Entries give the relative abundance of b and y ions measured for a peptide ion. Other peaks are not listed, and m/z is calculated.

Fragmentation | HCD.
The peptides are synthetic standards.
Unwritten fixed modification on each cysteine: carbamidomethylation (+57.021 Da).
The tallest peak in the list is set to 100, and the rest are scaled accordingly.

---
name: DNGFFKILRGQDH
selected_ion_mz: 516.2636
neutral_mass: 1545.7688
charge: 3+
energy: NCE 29
masses: [156.077, 230.077, 271.104, 287.099, 306.646, 363.188, 419.730, 434.167, 456.184, 483.778, 557.312, 630.846, 638.844, 659.357, 696.357, 716.378, 725.369, 838.453]
heights: [57, 37, 6, 26, 6, 11, 31, 3, 9, 31, 77, 29, 3, 100, 20, 3, 11, 11]
ann: ["y1", "b2", "y2", "b3", "y5²⁺", "y6²⁺", "y7²⁺", "b4", "y4", "y8²⁺", "y9²⁺", "y10²⁺", "b11²⁺", "y11²⁺", "b12²⁺", "y12²⁺", "y6", "y7"]

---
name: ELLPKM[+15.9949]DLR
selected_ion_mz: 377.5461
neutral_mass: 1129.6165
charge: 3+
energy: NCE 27
masses: [175.119, 243.134, 288.203, 339.684, 356.218, 388.210, 403.230, 444.752, 550.265, 678.360, 775.413]
heights: [5, 3, 47, 13, 31, 100, 5, 11, 16, 10, 3]
ann: ["y1", "b2", "y2", "y5²⁺", "b3", "y6²⁺", "y3", "y7²⁺", "y4", "y5", "y6"]

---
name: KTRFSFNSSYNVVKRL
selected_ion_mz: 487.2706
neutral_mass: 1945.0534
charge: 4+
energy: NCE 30
masses: [132.102, 258.187, 288.203, 307.721, 364.742, 384.214, 416.298, 441.235, 446.274, 484.751, 489.790, 515.366, 528.267, 533.306, 572.978, 590.328, 606.660, 609.799, 614.435, 666.820, 716.354, 728.478, 891.541]
heights: [20, 12, 8, 12, 16, 8, 56, 8, 16, 8, 28, 100, 32, 44, 8, 36, 84, 20, 28, 36, 8, 24, 4]
ann: ["y1", "y4²⁺", "y2", "y5²⁺", "y6²⁺", "b6²⁺", "y3", "b7²⁺", "y7²⁺", "b8²⁺", "y8²⁺", "y4", "b9²⁺", "y9²⁺", "y14³⁺", "y10²⁺", "y15³⁺", "b10²⁺", "y5", "b11²⁺", "b12²⁺", "y6", "y7"]

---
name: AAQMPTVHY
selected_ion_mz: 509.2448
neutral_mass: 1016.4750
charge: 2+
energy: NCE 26
masses: [136.074, 143.081, 182.081, 271.140, 308.658, 319.140, 374.178, 402.181, 418.208, 438.208, 473.726, 519.256, 616.309, 747.349, 875.408, 946.445]
heights: [4, 17, 4, 53, 20, 17, 3, 9, 5, 12, 3, 5, 100, 54, 13, 2]
ann: ["immonium Y", "b2", "y1", "b3", "y5²⁺", "y2", "y6²⁺", "b4", "y3", "y7²⁺", "y8²⁺", "y4", "y5", "y6", "y7", "y8"]

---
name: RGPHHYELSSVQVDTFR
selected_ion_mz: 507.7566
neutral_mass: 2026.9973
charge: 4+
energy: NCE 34
masses: [175.119, 293.154, 322.187, 374.686, 383.198, 423.235, 439.207, 448.242, 476.248, 495.749, 538.262, 539.265, 576.306, 582.781, 585.300, 632.315, 637.330, 640.828, 748.364, 765.389, 803.392, 877.406, 927.450, 990.490, 1263.623]
heights: [28, 17, 10, 29, 3, 55, 100, 23, 2, 78, 82, 48, 3, 31, 22, 4, 83, 6, 40, 38, 24, 9, 2, 3, 3]
ann: ["y1", "b5²⁺", "y2", "b6²⁺", "y6²⁺", "y3", "b7²⁺", "b4", "y8²⁺", "b8²⁺", "y4", "b9²⁺", "y10²⁺", "b10²⁺", "b5", "b11²⁺", "y5", "y11²⁺", "b6", "y6", "b14²⁺", "b7", "b16²⁺", "b8", "b11"]

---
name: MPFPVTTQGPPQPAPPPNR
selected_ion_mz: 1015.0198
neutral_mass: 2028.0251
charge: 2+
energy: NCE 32
masses: [175.119, 229.101, 376.169, 386.215, 473.222, 483.267, 535.791, 572.290, 580.320, 651.357, 748.410, 774.385, 827.439, 902.444, 959.466, 973.521, 1070.574, 1127.596, 1255.654, 1281.630, 1356.702, 1457.750, 1556.818, 1653.871, 1800.939]
heights: [7, 10, 52, 7, 10, 19, 8, 8, 100, 6, 49, 2, 12, 6, 7, 14, 58, 70, 18, 3, 29, 33, 9, 31, 11]
ann: ["y1", "b2", "b3", "y3", "b4", "y4", "y10²⁺", "b5", "y5", "y6", "y7", "b7", "y16²⁺", "b8", "b9", "y9", "y10", "y11", "y12", "b12", "y13", "y14", "y15", "y16", "y17"]

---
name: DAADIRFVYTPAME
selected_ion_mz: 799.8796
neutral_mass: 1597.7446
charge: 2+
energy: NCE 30
masses: [148.060, 187.071, 258.108, 279.101, 350.138, 373.135, 447.191, 548.238, 576.788, 625.314, 642.321, 660.833, 789.389, 888.457, 1051.521, 1113.540, 1152.568, 1226.624, 1320.658]
heights: [22, 14, 5, 74, 8, 5, 100, 19, 10, 9, 8, 6, 6, 36, 34, 5, 98, 5, 50]
ann: ["y1", "b2", "b3", "y2", "y3", "b4", "y4", "y5", "b10²⁺", "b11²⁺", "b6", "b12²⁺", "b7", "b8", "b9", "y9", "b10", "y10", "b12"]

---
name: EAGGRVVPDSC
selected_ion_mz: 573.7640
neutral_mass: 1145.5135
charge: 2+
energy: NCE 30
masses: [179.048, 266.081, 381.107, 471.231, 478.160, 570.299, 669.368, 881.448, 946.441, 968.480]
heights: [60, 55, 5, 3, 100, 9, 90, 28, 13, 20]
ann: ["y1", "y2", "y3", "b5", "y4", "b6", "b7", "b9", "y9", "b10"]